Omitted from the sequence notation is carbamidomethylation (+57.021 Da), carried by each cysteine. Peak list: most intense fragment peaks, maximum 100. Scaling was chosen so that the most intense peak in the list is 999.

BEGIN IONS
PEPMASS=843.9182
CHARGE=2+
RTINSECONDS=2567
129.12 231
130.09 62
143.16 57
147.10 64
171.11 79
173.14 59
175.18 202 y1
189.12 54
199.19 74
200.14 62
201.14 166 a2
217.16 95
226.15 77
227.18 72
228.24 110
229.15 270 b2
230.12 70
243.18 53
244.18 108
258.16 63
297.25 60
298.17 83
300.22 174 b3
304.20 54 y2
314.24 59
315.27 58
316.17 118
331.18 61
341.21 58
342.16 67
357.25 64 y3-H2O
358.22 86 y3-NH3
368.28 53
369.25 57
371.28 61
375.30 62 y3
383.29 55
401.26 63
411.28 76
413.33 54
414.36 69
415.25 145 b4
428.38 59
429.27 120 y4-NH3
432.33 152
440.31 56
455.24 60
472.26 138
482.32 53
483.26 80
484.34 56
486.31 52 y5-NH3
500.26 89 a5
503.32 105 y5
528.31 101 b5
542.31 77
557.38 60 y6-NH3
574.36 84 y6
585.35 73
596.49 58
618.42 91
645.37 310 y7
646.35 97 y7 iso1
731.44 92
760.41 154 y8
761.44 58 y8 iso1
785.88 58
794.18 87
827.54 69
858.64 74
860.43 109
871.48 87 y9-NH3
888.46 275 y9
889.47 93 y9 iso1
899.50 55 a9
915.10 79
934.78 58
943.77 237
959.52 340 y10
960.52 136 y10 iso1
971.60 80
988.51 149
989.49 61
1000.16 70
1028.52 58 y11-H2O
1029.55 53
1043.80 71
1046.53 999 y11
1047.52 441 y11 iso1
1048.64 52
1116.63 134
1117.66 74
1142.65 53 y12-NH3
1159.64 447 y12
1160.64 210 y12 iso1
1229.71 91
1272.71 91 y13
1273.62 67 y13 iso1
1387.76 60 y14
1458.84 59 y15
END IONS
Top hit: VQ[Deamidated]ADLLSAQDAAGAAER
P(correct): 0.98
Other candidates: -
Elemental formula: C69H115N21O28; Monoisotopic mass: 1685.8220 Da; Share of listed intensity explained: 54%; Measured neutral mass: 1685.822 Da; Stretches of unproven order: V1-Q2, G13-A14

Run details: This sample is of Exaiptasia diaphana origin. The protease here was trypsin. Fragmentation by HCD; spectra measured on Orbitrap Fusion Lumos. The fragment scans are low resolution (about ±0.5 m/z).